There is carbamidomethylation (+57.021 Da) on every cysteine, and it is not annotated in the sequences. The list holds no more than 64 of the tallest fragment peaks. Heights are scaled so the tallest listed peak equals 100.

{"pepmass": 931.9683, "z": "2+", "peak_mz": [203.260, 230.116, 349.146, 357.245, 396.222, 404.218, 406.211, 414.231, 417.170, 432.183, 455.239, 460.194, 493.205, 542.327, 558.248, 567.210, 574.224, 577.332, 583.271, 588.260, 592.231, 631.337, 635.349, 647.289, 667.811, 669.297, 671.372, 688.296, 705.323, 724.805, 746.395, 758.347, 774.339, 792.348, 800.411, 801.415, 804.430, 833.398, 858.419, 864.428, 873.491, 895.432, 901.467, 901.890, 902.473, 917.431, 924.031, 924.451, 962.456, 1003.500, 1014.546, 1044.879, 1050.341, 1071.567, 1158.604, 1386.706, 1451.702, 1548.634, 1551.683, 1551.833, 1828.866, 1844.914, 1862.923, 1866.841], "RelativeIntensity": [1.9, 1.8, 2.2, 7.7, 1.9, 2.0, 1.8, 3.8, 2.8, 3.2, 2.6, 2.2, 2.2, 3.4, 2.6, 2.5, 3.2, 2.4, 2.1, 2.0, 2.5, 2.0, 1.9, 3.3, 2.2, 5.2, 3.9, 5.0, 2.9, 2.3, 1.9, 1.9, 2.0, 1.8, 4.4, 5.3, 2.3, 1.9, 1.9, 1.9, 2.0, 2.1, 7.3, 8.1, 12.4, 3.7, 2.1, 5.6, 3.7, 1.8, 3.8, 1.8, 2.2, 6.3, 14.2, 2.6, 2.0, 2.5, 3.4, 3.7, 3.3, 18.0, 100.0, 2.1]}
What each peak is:
349.146,b3+
357.245,y3+
396.222,int NAPL
542.327,y5+
574.224,b6-H2O+
592.231,b6+
671.372,y6+
688.296,b7-NH3+
705.323,b7+
774.339,b8-H2O+
792.348,b8+
800.411,y7+
801.415,y16++
858.419,y17++
901.467,y8+
962.456,b10+
1014.546,y9+
1071.567,y10+
1158.604,y11+
1386.706,y13+
Interpretation: FNSGADLSGITEENAPLK
Chance of being right: 99%
Alternative assignments: none in contention
Modifications: none
Chemical formula: C80H127N21O30
Explained intensity: 26%
Bonds covered: 13 of 17
Source protein: Alpha-1-antitrypsin 1-5 (Serpina1e, Q00898)
Position in protein: 330-347
Organism: Mus musculus
Observed mass: 1861.922 Da
Specificity: one end was not made by the enzyme

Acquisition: Origin (species): Mus musculus. The sample: material: sperm from caudal epididymis; time: 8 weeks old; multiplexed genotypes: Tmem232 knockout and wild type. The digesting enzyme was trypsin. What were the spectra measured on? timsTOF Pro. Note that fragments of known charge are reported as if singly charged.